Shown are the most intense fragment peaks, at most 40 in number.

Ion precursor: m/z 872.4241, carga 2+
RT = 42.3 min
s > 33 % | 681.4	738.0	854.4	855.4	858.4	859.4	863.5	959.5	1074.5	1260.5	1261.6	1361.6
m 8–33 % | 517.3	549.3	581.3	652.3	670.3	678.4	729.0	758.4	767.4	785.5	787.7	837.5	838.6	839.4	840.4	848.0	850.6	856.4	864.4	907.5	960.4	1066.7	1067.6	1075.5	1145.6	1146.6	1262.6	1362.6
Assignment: LGVLTN(deam)ADTPEDAAEAR - 98%
Mass error: +0.8 ppm
Share of listed intensity explained: 67%
Backbone bonds with an ion: 8 of 16
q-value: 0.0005
Source protein: pyruvate, phosphate dikinase (CHLRE_17g734548v5, A0A2K3CR97)
Position in protein: 616-632
Species: Chlamydomonas reinhardtii
Residues whose order the peaks leave open: L1-V3, P10-D12, A13-R17
Assigned peaks:
  517.3 y5
  858.4 y8
  959.5 y9
  1074.5 y10
  1145.6 y11
  1260.5 y12
  1361.6 y13
  681.4 y13++
  738.0 y14++
  670.3 b7
  785.5 b8
  840.4 y8-H2O
  729.0 y14-H2O++
  581.3 b6-H2O
  652.3 b7-H2O
  767.4 b8-H2O
  863.5 precursor-H2O++
  859.4 y8 iso1
  960.4 y9 iso1
  1075.5 y10 iso1
  1146.6 y11 iso1
  1261.6 y12 iso1
  1362.6 y13 iso1

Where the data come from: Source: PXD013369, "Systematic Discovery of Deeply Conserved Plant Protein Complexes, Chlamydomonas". Taxon: Chlamydomonas reinhardtii. The sample: run type: fraction series; material: whole cells; fraction: 50. Protein digestion was performed with trypsin. Fragmentation mode: CID. Expect fragment mass errors of up to 0.5 m/z.